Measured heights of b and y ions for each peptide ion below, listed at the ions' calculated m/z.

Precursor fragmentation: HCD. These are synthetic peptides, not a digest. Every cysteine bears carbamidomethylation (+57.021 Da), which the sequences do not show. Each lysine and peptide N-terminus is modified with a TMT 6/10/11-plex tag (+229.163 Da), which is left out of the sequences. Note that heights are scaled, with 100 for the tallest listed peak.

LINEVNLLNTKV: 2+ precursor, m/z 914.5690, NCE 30
1485.884(14) <y11>
1372.800(29) <y10>
1138.703(29) <b8>
1129.714(14) <y8>
1030.646(43) <y7>
1025.619(29) <b7>
916.603(14) <y6>
912.535(29) <b6>
856.030(57) <b11++>
803.519(29) <y5>
798.492(57) <b5>
699.424(57) <b4>
690.435(57) <y4>
576.392(29) <y3>
570.381(29) <b3>
475.344(29) <y2>
456.338(71) <b2>
343.254(100) <b1>

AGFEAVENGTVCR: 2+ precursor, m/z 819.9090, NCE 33
1464.699(23) <b12>
1338.611(84) <y12>
1304.668(20) <b11>
1281.589(14) <y11>
1205.600(31) <b10>
1134.521(35) <y10>
1104.552(17) <b9>
1047.531(19) <b8>
1005.478(74) <y9>
934.441(42) <y8>
933.488(81) <b7>
835.373(41) <y7>
804.445(85) <b6>
706.330(74) <y6>
705.377(97) <b5>
634.340(100) <b4>
592.287(22) <y5>
535.266(7) <y4>
505.297(43) <b3>
434.218(11) <y3>
358.229(44) <b2>
335.150(19) <y2>
301.207(93) <b1>
175.119(62) <y1>

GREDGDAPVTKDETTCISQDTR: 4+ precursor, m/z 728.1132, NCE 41
1325.564(4) <y11>
1227.617(1) <b10>
1210.537(7) <y10>
1126.569(2) <b9>
1081.494(6) <y9>
1027.501(3) <b8>
1026.017(3) <y16++>
990.499(4) <y15++>
980.447(6) <y8>
965.500(1) <b14++>
941.973(2) <y14++>
930.448(6) <b7>
914.976(2) <b13++>
912.445(2) <b21+++>
892.438(3) <y13++>
879.399(8) <y7>
859.411(21) <b6>
850.454(5) <b12++>
841.914(3) <y12++>
744.384(3) <b5>
722.690(2) <y17+++>
719.368(6) <y6>
687.362(8) <b4>
677.685(2) <b15+++>
644.002(2) <b14+++>
614.312(3) <b10++>
610.320(4) <b13+++>
606.284(13) <y5>
572.335(2) <b3>
567.305(8) <b12+++>
563.788(5) <b9++>
528.963(2) <b11+++>
519.252(2) <y4>
514.254(12) <b8++>
465.728(10) <b7++>
443.293(1) <b2>
430.209(79) <b6++>
391.194(3) <y3>
372.696(3) <b5++>
344.185(48) <b4++>
287.192(1) <b1>
286.671(3) <b3++>
276.167(100) <y2>
222.150(5) <b2++>
175.119(21) <y1>